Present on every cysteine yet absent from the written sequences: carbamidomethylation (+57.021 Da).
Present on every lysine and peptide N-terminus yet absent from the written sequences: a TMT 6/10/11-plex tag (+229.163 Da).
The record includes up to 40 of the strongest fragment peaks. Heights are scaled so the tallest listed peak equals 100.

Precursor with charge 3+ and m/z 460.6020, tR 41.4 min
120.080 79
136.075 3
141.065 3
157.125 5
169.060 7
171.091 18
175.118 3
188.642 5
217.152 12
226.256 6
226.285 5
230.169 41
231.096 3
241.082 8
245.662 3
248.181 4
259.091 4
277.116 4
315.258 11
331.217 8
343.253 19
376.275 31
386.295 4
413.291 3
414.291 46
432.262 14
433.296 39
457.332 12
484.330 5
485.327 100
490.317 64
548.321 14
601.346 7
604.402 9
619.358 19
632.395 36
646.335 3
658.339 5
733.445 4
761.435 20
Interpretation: IAAFEEGGK [0.99]
Molecular formula: C57[13C]8H104N12[15N]2O18
Theoretical neutral mass: 1378.7862 Da
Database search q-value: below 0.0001
Protein match: 1-phosphatidylinositol 4,5-bisphosphate phosphodiesterase beta-3 (PLCB3, Q01970)
Position in protein: 796-804
Organism: Homo sapiens
Measured neutral mass: 1378.784 Da
Assigned peaks: 120.080: imm(F); 188.642: y1 2+; 217.152: y2 2+; 230.169: tag ion; 231.096: int(EE-CO); 241.082: int(EE-H2O); 245.662: y3 2+; 259.091: int(EE); 277.116: int(FE); 315.258: a1; 343.253: b1; 376.275: y1; 386.295: a2; 414.291: b2; 433.296: y2; 457.332: a3; 485.327: b3; 490.317: y3; 601.346: y4-H2O; 604.402: a4; 619.358: y4; 632.395: b4; 733.445: a5; 761.435: b5

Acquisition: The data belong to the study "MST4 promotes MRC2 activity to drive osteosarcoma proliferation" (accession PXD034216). The sample comes from Homo sapiens. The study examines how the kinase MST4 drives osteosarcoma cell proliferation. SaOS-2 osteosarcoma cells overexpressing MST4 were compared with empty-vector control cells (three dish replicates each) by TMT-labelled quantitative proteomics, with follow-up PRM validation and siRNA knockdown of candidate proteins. Conditions of this sample: strain: SaOS-2; material: osteosarcoma cells; tmt mix: MST4 overexpression and empty vector control, three replicates each. Protein digestion was performed with trypsin. Instrument: Orbitrap Fusion (fragmentation by HCD).